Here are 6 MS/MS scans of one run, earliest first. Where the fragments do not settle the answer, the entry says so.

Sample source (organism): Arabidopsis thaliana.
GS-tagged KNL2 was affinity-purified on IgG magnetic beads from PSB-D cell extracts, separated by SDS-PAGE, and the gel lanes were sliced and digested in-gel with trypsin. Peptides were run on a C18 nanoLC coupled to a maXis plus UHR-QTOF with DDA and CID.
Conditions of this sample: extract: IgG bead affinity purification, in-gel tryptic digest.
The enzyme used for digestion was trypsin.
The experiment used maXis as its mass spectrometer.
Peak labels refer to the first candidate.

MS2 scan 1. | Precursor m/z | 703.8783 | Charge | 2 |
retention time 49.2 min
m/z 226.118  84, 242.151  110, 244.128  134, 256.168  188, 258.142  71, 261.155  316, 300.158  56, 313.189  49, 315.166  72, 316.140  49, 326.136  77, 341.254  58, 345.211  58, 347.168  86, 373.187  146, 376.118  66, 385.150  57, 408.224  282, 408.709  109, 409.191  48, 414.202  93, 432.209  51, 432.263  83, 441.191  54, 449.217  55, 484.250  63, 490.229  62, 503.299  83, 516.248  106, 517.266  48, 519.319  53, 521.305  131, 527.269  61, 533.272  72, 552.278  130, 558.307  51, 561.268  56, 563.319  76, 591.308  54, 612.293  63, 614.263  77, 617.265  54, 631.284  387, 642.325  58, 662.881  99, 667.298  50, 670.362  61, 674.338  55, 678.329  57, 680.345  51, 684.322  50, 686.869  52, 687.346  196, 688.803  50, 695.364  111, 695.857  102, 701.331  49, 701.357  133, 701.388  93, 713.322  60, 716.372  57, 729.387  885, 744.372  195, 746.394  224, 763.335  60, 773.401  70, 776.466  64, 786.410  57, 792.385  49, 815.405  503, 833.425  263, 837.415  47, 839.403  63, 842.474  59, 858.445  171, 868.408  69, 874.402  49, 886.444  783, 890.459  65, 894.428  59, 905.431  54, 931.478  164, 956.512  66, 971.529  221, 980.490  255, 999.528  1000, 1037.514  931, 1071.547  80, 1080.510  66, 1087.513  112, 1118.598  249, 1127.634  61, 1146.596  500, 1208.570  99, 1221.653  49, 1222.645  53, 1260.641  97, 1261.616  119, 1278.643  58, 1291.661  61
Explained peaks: 261.155 is y2 +NK, 408.224 is y3 +F, 521.305 is y4 +I, 776.466 is y7 +IAA, 631.284 is b5, 744.372 is b6 +I, 815.405 is b7 +A, 886.444 is b8 +A, 999.528 is b9 +I, 1146.596 is b10 +F, 1260.641 is b11 +N, 244.128 is y2-17, 503.299 is y4-18, 614.263 is b5-17, 716.372 is a6, 858.445 is a8, 971.529 is a9, 1118.598 is a10, 695.364 is parent-17^2, 376.118 is int. MED
Plausible peptides:
#1 RVMEDIAAIFNK (prob. 99%)
Mass error: +2.3 ppm | Backbone bonds with an ion: 7 of 11 | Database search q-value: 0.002

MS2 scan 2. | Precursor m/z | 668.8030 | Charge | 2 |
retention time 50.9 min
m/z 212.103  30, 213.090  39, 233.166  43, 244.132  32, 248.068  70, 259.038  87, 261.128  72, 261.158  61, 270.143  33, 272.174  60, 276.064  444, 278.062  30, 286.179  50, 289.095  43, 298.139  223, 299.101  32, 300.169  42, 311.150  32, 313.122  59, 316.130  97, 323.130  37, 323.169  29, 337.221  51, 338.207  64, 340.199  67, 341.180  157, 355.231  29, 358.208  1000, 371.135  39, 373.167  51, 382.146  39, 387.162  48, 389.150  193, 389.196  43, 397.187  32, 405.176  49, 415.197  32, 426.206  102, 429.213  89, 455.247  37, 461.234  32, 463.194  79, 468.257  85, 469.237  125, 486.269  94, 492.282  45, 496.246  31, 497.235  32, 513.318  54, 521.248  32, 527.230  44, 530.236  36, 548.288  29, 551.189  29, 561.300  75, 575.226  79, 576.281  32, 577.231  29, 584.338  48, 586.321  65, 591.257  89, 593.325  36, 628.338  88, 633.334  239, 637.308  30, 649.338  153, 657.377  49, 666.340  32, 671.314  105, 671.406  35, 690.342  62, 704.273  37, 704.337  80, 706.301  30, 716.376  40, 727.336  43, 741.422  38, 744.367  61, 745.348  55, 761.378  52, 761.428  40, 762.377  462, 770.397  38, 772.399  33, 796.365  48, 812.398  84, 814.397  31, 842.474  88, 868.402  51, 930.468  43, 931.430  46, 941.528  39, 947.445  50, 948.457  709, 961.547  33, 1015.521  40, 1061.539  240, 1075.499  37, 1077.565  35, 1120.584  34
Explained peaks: 261.158 is y2 +NK, 358.208 is y3 +P, 486.269 is y4 +Q, 633.334 is y5 +F, 762.377 is y6 +E, 948.457 is y7 +W, 1061.539 is y8 +L, 276.064 is b2 +DC(cam), 389.150 is b3 +L, 575.226 is b4 +W, 704.273 is b5 +E, 244.132 is y2-17, 340.199 is y3-18, 341.180 is y3-17, 468.257 is y4-18, 469.237 is y4-17, 744.367 is y6-18, 745.348 is y6-17, 931.430 is y7-17, 371.135 is b3-18, 248.068 is a2, 212.103 is int. PN, 272.174 is int. LW-28, 300.169 is int. LW, 316.130 is int. WE, 405.176 is int. EFQ, 429.213 is int. LWE, 463.194 is int. WEF, 576.281 is int. LWEF, 591.257 is int. WEFQ
Plausible peptides:
#1 DC(cam)LWEFQPNK (prob. 99%)
Mass error: -0.2 ppm | Backbone bonds with an ion: 7 of 9 | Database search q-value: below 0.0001 | Protein's organism: Arabidopsis thaliana

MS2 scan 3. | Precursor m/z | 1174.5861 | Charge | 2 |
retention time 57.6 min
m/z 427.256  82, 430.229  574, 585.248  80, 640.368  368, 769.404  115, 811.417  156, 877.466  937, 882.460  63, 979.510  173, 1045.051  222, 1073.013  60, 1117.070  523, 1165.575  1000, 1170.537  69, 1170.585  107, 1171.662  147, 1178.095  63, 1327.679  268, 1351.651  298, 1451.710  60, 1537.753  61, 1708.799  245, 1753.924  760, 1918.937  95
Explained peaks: 430.229 is y4, 640.368 is y6 +PL, 769.404 is y7 +E, 1351.651 is y12, 1537.753 is y14 +SV, 882.460 is y16^2 +LL, 1045.051 is y19^2 +PLD, 1117.070 is y21^2 +GS, 585.248 is b6, 811.417 is b8 +LL, 1451.710 is b14, 1708.799 is b16 +QE, 1918.937 is b18 +PL, 1073.013 is b20^2 +PE, 979.510 is b10-18, 1165.575 is parent-18^2
Plausible peptides:
#1 DGSPLDLLSVHETSQEPLPEGK (prob. 90%)
Mass error: +1.4 ppm | Backbone bonds with an ion: 10 of 21 | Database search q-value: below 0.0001

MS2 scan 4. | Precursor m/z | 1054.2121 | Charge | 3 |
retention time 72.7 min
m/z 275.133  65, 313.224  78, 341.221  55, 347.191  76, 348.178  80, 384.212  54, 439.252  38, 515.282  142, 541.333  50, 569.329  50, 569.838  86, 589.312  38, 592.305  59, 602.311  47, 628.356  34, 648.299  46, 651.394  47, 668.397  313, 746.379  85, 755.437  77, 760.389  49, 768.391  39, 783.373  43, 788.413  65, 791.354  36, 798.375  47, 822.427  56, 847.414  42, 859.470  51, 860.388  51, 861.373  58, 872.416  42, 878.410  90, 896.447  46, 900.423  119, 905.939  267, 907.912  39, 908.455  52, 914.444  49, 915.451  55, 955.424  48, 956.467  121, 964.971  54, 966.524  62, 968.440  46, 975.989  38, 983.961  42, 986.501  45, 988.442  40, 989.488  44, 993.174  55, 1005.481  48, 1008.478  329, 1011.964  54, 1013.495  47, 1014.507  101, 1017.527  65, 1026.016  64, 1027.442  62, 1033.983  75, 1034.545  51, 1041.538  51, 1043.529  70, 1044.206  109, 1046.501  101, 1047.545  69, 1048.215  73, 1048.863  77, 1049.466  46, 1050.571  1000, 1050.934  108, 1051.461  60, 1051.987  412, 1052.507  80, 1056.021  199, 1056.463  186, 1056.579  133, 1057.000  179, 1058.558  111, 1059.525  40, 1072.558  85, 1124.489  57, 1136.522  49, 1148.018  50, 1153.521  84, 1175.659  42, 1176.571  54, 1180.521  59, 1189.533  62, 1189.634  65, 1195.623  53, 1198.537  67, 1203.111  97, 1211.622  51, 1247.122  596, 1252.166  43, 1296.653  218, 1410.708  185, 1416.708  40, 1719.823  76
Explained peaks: 822.427 is y15^2, 1072.558 is y20^2, 1247.122 is y23^2 +SFD, 1296.653 is y24^2 +V, 1410.708 is y26^2 +DL, 341.221 is b4, 569.329 is b6 +DL, 668.397 is b7 +V, 755.437 is b8 +S, 1017.527 is b10 +FD, 313.224 is a4, 541.333 is a6, 1048.215 is parent-18^3
Plausible peptides:
#1 ALGVDLVSFDQAISTADFVSLHM(ox)PLTPATK (prob. 60%)

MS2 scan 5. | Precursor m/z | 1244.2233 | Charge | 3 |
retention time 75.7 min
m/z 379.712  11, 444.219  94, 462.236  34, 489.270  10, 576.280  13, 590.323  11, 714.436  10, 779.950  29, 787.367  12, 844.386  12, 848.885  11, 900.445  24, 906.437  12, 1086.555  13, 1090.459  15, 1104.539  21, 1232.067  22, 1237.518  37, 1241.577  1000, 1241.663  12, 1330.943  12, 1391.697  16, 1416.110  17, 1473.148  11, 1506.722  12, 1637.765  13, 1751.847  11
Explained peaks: 462.236 is y4, 576.280 is y5 +N, 1086.555 is y11, 848.885 is y16^2, 1416.110 is y26^2, 787.367 is b7, 900.445 is b8 +L, 1104.539 is b10 +GF
Plausible peptides:
#1 VGWSDEILGFDC(cam)GGQQWVSESC(cam)FPAGTLANPSMK (prob. 60%)

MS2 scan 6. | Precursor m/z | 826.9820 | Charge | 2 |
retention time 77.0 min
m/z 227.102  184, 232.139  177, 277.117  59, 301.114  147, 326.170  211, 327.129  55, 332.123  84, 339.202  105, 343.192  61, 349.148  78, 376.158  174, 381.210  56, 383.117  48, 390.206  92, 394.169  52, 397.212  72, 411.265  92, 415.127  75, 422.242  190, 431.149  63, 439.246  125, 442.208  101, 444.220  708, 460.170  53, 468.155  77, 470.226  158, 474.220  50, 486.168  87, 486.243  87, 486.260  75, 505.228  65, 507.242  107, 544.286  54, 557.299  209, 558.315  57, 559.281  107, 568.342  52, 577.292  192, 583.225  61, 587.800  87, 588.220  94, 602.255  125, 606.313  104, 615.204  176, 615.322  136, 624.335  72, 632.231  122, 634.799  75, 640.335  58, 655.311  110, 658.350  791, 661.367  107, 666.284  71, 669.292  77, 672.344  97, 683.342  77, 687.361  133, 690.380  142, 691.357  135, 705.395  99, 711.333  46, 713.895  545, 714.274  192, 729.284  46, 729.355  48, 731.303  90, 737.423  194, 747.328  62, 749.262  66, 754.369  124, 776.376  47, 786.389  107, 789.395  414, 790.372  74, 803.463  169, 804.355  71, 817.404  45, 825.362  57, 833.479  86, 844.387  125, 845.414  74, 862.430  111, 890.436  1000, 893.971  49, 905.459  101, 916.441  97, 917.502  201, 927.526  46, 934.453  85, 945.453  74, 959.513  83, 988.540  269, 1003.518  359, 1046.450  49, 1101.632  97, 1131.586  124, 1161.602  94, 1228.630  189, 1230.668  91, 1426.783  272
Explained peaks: 577.292 is y5, 690.380 is y6 +L, 803.463 is y7 +I, 917.502 is y8 +N, 988.540 is y9 +A, 1101.632 is y10 +L, 1426.783 is y13 +PEV, 713.895 is y13^2, 559.281 is y5-18, 486.260 is y9-17^2, 833.479 is b8-17
Plausible peptides:
#1 IIPEVLANILSDSLR (prob. 99%)
Mass error: -0.9 ppm | Backbone bonds with an ion: 7 of 14 | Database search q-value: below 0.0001
Apparently also in the isolation window: GNEMAEVLM(ox)DFPQLTMTLPDGR [z=3] - 232.139 is y2, 301.114 is b3, 444.220 is y4, 557.299 is y5, 632.231 is b6, 658.350 is y6, 731.303 is b7, 789.395 is y7, 844.387 is b8, 890.436 is y8, 1003.518 is y9, 1131.586 is y10, 1228.630 is y11